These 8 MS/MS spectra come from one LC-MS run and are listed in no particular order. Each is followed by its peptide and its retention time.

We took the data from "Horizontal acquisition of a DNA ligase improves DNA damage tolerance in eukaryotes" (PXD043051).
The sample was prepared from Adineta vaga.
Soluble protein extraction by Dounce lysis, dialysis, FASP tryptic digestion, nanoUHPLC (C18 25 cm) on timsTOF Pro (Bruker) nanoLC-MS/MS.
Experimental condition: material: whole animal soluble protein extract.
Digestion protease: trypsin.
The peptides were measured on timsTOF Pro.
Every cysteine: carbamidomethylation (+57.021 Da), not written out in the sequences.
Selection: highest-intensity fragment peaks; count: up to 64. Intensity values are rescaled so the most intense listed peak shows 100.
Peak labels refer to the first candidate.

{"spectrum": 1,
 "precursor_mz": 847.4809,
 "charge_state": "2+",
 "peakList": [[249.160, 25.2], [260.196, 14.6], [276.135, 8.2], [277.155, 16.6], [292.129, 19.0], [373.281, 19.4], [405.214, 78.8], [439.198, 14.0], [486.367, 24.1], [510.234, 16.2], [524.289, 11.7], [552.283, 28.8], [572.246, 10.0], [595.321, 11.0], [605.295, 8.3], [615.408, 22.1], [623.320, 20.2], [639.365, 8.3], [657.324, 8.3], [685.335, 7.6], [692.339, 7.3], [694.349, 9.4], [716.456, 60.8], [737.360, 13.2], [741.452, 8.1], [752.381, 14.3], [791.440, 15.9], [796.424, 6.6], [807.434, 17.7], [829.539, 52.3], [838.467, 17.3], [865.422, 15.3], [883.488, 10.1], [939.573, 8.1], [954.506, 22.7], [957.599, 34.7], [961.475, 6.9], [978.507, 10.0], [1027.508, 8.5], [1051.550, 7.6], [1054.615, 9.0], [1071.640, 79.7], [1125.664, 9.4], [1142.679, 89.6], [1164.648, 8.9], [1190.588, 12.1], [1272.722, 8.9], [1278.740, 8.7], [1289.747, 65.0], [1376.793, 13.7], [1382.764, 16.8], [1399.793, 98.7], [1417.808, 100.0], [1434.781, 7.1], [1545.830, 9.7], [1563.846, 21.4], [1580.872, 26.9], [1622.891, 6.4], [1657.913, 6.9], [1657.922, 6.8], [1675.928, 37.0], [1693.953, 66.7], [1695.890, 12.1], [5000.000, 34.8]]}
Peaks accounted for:
260.196  y2 +LK
373.281  y3 +I
486.367  y4 +L
615.408  y5 +E
716.456  y6 +T
829.539  y7 +L
957.599  y8 +Q
1071.640  y9 +N
1142.679  y10 +A
1289.747  y11 +F
1417.808  y12 +Q
1580.872  y13 +Y
277.155  b2 +IY
405.214  b3 +Q
552.283  b4 +F
623.320  b5 +A
737.360  b6 +N
865.422  b7 +Q
978.507  b8 +L
1054.615  y9-17
1272.722  y11-17
1399.793  y12-18
1563.846  y13-17
961.475  b8-17
1190.588  b10-18
249.160  a2
524.289  a4
595.321  a5
1693.953  precursor
276.135  internal-QF
292.129  internal-YQ
439.198  internal-YQF
510.234  internal-YQFA
Proposed sequence: IYQFANQLTELILK, secure, 99%
Retention time: 90.1 min

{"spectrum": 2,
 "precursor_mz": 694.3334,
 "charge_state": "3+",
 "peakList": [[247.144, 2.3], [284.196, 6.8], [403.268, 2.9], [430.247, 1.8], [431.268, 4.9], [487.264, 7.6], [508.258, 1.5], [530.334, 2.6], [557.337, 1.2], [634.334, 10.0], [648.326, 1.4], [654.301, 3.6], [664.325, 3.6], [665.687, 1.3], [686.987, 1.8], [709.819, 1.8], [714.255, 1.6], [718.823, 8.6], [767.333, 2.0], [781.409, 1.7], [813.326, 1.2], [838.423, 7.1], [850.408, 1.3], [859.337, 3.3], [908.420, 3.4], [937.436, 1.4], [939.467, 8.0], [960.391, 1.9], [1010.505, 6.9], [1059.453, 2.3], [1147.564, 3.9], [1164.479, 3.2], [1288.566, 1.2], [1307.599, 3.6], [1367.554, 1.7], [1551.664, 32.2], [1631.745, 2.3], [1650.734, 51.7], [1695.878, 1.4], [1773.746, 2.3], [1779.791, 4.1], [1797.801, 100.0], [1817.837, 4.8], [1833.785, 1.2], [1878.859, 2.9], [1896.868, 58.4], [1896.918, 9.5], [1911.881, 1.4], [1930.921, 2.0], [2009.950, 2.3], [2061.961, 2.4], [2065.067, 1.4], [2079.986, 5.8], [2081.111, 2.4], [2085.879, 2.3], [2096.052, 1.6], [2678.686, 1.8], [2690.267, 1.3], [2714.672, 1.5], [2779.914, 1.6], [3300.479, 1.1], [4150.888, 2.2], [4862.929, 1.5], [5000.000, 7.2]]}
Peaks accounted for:
430.247  y4
487.264  y5 +G
634.334  y6 +F
781.409  y7 +F
838.423  y8 +G
939.467  y9 +T
1010.505  y10 +A
1147.564  y11 +H
1307.599  y12 +C
654.301  y12^2
718.823  y13^2 +E
1551.664  y14 +D
1650.734  y15 +V
1797.801  y16 +F
1896.868  y17 +V
2009.950  y18 +L
284.196  b3 +ALV
431.268  b4 +F
530.334  b5 +V
709.819  y13-18^2
767.333  y14-18^2
1779.791  y16-18
1878.859  y17-18
403.268  a4
247.144  internal-VF
Proposed sequence: ALVFVDECHATGFFGPTGR, secure, 99%
Retention time: 69.1 min

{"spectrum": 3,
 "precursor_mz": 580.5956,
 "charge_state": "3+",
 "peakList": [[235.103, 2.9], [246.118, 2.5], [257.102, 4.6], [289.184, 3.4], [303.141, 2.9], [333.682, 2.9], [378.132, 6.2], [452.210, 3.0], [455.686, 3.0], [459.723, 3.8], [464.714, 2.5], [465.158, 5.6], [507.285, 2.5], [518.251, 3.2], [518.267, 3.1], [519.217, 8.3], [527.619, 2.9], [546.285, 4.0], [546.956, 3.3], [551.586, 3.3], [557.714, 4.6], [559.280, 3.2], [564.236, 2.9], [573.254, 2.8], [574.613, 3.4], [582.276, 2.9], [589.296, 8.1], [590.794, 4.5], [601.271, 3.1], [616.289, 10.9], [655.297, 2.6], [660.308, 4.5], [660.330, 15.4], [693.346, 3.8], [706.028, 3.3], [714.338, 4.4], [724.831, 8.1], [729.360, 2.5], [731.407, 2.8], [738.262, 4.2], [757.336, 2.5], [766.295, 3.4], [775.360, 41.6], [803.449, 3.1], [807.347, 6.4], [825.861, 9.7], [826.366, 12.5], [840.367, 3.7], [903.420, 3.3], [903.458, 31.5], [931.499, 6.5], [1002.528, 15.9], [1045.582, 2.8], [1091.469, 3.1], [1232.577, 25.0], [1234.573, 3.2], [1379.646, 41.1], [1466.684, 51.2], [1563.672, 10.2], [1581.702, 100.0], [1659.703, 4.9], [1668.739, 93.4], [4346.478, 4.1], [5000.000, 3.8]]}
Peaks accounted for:
289.184  y3 +AAK
518.251  y5 +ND
931.499  y9
1002.528  y10 +A
559.280  y11^2 +D
1232.577  y12 +D
1379.646  y13 +F
1466.684  y14 +S
1581.702  y15 +D
1668.739  y16 +S
738.262  b7
724.831  y14-18^2
1563.672  y15-18
825.861  y16-18^2
826.366  y16-17^2
378.132  internal-FDD
Proposed sequence: ASDSFDDAKDAVNDAAK, probable, 95%
Retention time: 36.1 min

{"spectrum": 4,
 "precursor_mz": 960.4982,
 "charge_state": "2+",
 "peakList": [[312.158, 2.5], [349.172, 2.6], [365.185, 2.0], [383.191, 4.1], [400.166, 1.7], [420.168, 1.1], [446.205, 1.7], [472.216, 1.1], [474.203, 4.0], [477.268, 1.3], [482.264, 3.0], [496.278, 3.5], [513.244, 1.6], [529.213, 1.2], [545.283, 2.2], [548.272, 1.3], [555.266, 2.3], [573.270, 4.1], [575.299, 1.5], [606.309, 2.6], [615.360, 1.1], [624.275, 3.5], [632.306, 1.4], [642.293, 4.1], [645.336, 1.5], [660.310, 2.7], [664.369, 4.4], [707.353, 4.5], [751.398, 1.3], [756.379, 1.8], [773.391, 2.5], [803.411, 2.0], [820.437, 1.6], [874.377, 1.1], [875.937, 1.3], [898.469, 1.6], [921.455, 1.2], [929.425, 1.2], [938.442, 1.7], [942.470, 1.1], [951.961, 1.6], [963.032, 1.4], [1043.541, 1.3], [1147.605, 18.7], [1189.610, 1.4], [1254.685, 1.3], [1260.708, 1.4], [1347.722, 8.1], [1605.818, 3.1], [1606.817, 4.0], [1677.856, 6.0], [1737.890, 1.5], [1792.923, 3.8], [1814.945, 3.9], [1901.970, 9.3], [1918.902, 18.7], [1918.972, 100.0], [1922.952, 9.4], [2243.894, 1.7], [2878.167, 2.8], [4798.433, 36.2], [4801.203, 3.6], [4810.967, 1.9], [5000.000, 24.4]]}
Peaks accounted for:
349.172  y3 +DSK
477.268  y4 +K
606.309  y5 +E
707.353  y6 +T
820.437  y7 +I
1147.605  y10 +PVM
1347.722  y12 +SL
1606.817  y14 +CV
1677.856  y15 +A
474.203  b4
573.270  b5 +V
660.310  b6 +S
773.391  b7 +L
803.411  y7-17
555.266  b5-18
642.293  b6-18
446.205  a4
632.306  a6
Proposed sequence: ELACVSLPVMITEKDSK, secure, 99%
Retention time: 65.2 min

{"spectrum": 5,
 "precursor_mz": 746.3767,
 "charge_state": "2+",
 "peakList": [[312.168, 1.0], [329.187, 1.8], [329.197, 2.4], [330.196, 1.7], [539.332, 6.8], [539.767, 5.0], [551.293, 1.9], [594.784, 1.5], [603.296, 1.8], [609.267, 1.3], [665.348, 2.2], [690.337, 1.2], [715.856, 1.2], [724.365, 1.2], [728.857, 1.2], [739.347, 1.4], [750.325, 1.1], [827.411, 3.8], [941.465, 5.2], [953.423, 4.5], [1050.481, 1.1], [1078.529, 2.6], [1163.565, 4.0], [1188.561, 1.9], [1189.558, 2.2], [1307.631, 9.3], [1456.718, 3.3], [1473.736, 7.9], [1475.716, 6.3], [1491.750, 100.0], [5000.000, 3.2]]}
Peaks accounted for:
329.197  y3 +PGR
539.332  y5 +PI
827.411  y7 +CQ
941.465  y8 +N
1078.529  y9 +H
539.767  y9^2
1307.631  y11 +TQ
551.293  b5
665.348  b6 +N
953.423  b8 +CQ
1050.481  b9 +P
1163.565  b10 +I
312.168  y3-17
1189.558  y10-17
1491.750  precursor
Proposed sequence: IATQHNCQPIPGR, secure, 99%
Retention time: 12.9 min

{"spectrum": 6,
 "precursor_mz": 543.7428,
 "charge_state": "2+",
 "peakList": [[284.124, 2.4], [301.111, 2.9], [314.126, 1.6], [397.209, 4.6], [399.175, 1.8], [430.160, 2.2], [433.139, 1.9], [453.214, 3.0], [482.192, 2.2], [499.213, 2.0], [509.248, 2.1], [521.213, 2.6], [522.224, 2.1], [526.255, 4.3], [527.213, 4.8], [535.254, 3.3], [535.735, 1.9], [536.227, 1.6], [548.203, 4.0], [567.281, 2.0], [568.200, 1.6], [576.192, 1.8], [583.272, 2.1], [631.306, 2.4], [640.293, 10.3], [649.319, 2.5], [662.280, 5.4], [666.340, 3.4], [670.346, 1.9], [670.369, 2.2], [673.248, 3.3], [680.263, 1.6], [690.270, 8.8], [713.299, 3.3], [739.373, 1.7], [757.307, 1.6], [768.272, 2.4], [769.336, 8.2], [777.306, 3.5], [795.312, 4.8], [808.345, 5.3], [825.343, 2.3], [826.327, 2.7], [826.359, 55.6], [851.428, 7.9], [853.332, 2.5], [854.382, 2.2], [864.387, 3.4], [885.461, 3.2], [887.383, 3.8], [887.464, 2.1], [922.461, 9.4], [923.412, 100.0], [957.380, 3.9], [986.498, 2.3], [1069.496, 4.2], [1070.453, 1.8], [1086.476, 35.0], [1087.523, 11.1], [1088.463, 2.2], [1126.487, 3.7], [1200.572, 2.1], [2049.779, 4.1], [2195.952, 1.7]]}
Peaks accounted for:
397.209  y3 +YSK
526.255  y4 +E
640.293  y5 +N
769.336  y6 +E
826.359  y7 +G
923.412  y8 +P
690.270  b6
853.332  b7 +Y
808.345  y7-18
673.248  b6-17
662.280  a6
825.343  a7
1086.476  precursor
284.124  internal-PGE
430.160  internal-GENE
527.213  internal-PGENE
Proposed sequence: YPGENEYSK, secure, 99%
Retention time: 15.0 min

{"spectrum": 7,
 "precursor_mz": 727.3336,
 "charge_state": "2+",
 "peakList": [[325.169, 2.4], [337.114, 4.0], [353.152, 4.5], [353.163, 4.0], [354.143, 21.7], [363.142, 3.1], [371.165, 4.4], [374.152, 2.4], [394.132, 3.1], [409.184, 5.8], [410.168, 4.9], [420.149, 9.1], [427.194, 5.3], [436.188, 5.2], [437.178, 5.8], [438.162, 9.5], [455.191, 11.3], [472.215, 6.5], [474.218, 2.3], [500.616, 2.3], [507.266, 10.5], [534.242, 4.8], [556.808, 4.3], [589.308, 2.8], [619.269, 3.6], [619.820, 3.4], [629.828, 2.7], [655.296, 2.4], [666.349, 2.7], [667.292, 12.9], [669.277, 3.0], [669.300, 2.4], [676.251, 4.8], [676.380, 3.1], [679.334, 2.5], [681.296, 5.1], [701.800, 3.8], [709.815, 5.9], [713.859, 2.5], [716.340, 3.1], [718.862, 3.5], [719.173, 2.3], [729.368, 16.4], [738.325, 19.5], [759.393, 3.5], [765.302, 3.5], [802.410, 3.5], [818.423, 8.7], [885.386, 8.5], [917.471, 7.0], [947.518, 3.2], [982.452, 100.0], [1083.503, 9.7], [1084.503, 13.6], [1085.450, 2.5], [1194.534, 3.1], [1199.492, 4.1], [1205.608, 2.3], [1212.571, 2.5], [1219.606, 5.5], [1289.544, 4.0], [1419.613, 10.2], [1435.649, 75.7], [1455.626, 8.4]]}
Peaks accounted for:
507.266  y5
667.292  y6 +C
738.325  y7 +A
885.386  y8 +F
982.452  y9 +P
1083.503  y10 +T
371.165  b3 +QNQ
472.215  b4 +T
716.340  b6 +PF
1194.534  y11-17
353.152  b3-18
354.143  b3-17
455.191  b4-17
1289.544  b12-18
Proposed sequence: QNQTPFACSMAAK, secure, 99%
Retention time: 31.0 min

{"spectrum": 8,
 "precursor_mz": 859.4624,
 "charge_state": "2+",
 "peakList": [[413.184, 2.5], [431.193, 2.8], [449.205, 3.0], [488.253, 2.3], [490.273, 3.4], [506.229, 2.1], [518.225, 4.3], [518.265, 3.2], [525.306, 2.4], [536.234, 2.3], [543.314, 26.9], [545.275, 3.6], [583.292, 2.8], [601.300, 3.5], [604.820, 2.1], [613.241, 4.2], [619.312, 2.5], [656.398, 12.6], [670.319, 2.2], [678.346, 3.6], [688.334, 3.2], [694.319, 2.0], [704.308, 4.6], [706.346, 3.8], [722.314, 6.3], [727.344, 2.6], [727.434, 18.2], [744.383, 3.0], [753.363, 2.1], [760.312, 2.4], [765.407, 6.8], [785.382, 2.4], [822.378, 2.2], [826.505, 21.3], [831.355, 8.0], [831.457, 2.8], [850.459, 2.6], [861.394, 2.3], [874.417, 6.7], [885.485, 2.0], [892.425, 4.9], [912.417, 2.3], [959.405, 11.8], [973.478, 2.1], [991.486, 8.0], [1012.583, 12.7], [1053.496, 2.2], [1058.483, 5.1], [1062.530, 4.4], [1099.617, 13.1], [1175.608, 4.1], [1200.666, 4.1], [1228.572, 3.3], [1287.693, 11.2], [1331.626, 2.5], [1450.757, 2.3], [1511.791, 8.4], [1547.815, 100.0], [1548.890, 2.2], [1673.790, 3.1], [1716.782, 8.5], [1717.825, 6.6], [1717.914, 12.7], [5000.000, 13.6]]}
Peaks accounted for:
543.314  y5
656.398  y6 +L
727.434  y7 +A
826.505  y8 +V
1012.583  y9 +W
1099.617  y10 +S
1200.666  y11 +T
1287.693  y12 +S
1450.757  y13 +Y
1547.815  y14 +P
518.265  b5
619.312  b6 +T
706.346  b7 +S
892.425  b8 +W
991.486  b9 +V
1062.530  b10 +A
1175.608  b11 +L
525.306  y5-18
765.407  y14-18^2
601.300  b6-18
688.334  b7-18
874.417  b8-18
973.478  b9-18
678.346  a7
850.459  precursor-18^2
1717.914  precursor
449.205  internal-PYST
536.234  internal-PYSTS
722.314  internal-PYSTSW
Proposed sequence: GLPYSTSWVALPDIAK, secure, 99%
Retention time: 82.2 min